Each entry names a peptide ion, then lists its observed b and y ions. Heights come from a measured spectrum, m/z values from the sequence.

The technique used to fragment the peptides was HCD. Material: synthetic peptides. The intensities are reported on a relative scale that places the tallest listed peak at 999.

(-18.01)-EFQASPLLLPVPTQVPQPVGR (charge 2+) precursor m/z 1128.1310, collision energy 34
175.119	20	y(1)+
232.140	50	y(2)+
259.108	30	b(2)+
387.166	390	b(3)+
428.262	90	y(4)+
458.203	220	b(4)+
539.804	20	y(10)++
545.235	330	b(5)+
642.288	40	b(6)+
653.373	260	y(6)+
752.441	30	y(7)+
755.372	100	b(7)+
868.456	30	b(8)+
880.500	20	y(8)+
981.548	10	y(9)+
1078.600	310	y(10)+
1177.669	20	y(11)+
1274.722	999	y(12)+
1387.806	250	y(13)+
1500.890	60	y(14)+
1711.026	80	y(16)+

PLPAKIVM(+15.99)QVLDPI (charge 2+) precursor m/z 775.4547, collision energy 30
132.102	20	y(1)+
211.144	170	b(2)+
229.155	999	y(2)+
344.182	170	y(3)+
379.234	20	b(4)+
497.791	50	b(9)++
507.329	30	b(5)+
547.326	40	b(10)++
620.413	50	b(6)+
661.381	40	b(12)++
719.481	50	b(7)+
866.517	30	b(8)+
994.575	50	b(9)+
1093.644	90	b(10)+
1206.728	100	b(11)+
1321.755	260	b(12)+
1339.765	30	y(12)+

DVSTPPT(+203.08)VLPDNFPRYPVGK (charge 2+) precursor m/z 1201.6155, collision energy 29
204.134	70	y(2)+
215.103	180	b(2)+
302.135	60	b(3)+
400.255	120	y(4)+
403.182	30	b(4)+
816.473	180	y(7)+
963.541	50	y(8)+
1000.528	999	y(16)++
1077.584	330	y(9)+
1192.611	30	y(10)+
1289.664	859	y(11)+
1402.748	370	y(12)+
1501.816	60	y(13)+

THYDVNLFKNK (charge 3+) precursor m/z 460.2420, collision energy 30
147.113	160	y(1)+
239.114	999	b(2)+
259.106	40	b(4)++
261.156	549	y(2)+
268.663	110	y(4)++
325.205	100	y(5)++
365.661	20	b(6)++
382.227	80	y(6)++
389.251	360	y(3)+
402.177	210	b(3)+
431.761	110	y(7)++
489.274	80	y(8)++
517.204	869	b(4)+
536.319	869	y(4)+
570.806	310	y(9)++
616.273	500	b(5)+
616.807	10	b(10)++
639.336	60	y(10)++
649.403	330	y(5)+
730.315	480	b(6)+
763.446	230	y(6)+
843.400	100	b(7)+
862.515	90	y(7)+
977.541	70	y(8)+
990.468	30	b(8)+

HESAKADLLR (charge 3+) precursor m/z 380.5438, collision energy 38
175.119	941	y(1)+
267.109	941	b(2)+
288.203	307	y(2)+
312.659	77	b(6)++
354.141	384	b(3)+
370.172	19	b(7)++
401.287	999	y(3)+
425.178	154	b(4)+
516.314	596	y(4)+
553.273	19	b(5)+
587.351	672	y(5)+
715.446	77	y(6)+
786.483	38	y(7)+

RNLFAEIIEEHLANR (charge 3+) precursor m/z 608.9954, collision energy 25
360.199	62	y(3)+
473.283	62	y(4)+
608.322	999	b(10)++
610.342	62	y(5)+
676.852	62	b(11)++
731.383	125	b(6)+
844.468	125	b(7)+
868.427	125	y(7)+

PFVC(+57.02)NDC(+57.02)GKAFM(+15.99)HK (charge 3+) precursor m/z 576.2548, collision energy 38
147.113	360	y(1)+
245.128	999	b(2)+
284.172	410	y(2)+
344.197	190	b(3)+
431.207	130	y(3)+
497.733	80	y(8)++
504.228	90	b(4)+
555.247	40	y(9)++
575.244	30	b(10)++
578.276	140	y(4)+
612.268	50	y(10)++
649.313	260	y(5)+
692.284	230	y(11)++
733.297	100	b(6)+
741.818	90	y(12)++
777.408	60	y(6)+
815.352	50	y(13)++
834.429	100	y(7)+
994.460	50	y(8)+
1109.487	60	y(9)+
1223.530	60	y(10)+
1383.560	50	y(11)+